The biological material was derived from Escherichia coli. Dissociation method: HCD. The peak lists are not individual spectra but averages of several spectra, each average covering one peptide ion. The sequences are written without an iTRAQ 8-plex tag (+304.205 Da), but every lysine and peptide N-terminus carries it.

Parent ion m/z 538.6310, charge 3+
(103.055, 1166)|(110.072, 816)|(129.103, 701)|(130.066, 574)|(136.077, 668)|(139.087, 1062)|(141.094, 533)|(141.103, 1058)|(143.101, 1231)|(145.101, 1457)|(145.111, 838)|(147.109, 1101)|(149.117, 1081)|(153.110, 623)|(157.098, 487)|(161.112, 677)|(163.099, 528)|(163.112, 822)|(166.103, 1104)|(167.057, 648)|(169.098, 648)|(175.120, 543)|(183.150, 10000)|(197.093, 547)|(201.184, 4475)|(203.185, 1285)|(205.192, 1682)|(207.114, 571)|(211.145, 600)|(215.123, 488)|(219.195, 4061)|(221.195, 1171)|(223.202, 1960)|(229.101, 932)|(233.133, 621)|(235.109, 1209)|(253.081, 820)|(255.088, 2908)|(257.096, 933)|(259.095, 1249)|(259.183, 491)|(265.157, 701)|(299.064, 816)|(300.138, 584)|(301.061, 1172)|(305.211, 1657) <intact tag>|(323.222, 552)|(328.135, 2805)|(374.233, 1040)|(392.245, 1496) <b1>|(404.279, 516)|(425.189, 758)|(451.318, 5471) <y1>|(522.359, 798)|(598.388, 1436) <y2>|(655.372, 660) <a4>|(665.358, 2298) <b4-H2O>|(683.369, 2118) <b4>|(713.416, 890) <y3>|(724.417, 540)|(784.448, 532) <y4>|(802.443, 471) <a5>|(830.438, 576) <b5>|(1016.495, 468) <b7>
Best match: SFGSFADFK (99%)
Formula: C62[13C]14H112N16[15N]2O20; Bonds covered: 6 of 8; Protein's organism: Escherichia coli; Order not fixed by the main ion series: F2-S4